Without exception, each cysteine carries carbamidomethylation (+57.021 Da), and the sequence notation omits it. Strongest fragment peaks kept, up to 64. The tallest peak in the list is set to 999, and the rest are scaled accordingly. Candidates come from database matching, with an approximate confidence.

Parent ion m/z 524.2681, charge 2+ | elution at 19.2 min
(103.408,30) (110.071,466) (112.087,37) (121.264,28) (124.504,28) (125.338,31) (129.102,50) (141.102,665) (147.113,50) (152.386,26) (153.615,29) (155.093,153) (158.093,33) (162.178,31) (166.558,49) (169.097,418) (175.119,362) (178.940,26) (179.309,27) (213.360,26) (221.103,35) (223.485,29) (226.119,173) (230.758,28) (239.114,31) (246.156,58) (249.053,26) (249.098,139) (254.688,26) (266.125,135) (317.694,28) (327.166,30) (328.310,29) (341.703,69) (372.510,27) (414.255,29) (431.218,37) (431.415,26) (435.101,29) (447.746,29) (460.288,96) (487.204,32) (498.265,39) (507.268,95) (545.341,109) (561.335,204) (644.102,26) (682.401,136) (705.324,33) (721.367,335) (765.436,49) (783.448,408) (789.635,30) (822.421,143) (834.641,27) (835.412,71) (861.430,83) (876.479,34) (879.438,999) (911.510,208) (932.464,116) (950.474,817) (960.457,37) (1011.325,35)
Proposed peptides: {"PAGTCTTLAR": "99%"}
Modified residues: only the fixed ones
Calculated mass: 1046.5179 Da
Protein: Sarcosine dehydrogenase, mitochondrial (SARDH, Q9UL12)
Species: Homo sapiens
Neutral mass: 1046.522 Da
Fragment assignments:
y1 +R: 175.119
y2 +A: 246.156
y4 +TL: 460.288
y5 +T: 561.335
y6 +C: 721.367
y7 +T: 822.421
y8 +G: 879.438
y9 +A: 950.474
b2 +PA: 169.097
b3 +G: 226.119
b4 +T: 327.166
y1-NH3: 158.093
y8-H2O: 861.430
y8-H2O²⁺: 431.218
y9-H2O: 932.464
a2: 141.102
immonium R-NH3: 112.087

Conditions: Biological source: Homo sapiens. Sample details: clinical group: histologically normal; time: adult; material: kidney; extract: basic reversed-phase peptide fractionation; method: basic reversed-phase fractionation, LTQ Orbitrap Velos; fraction: 13. Fragmentation used: HCD.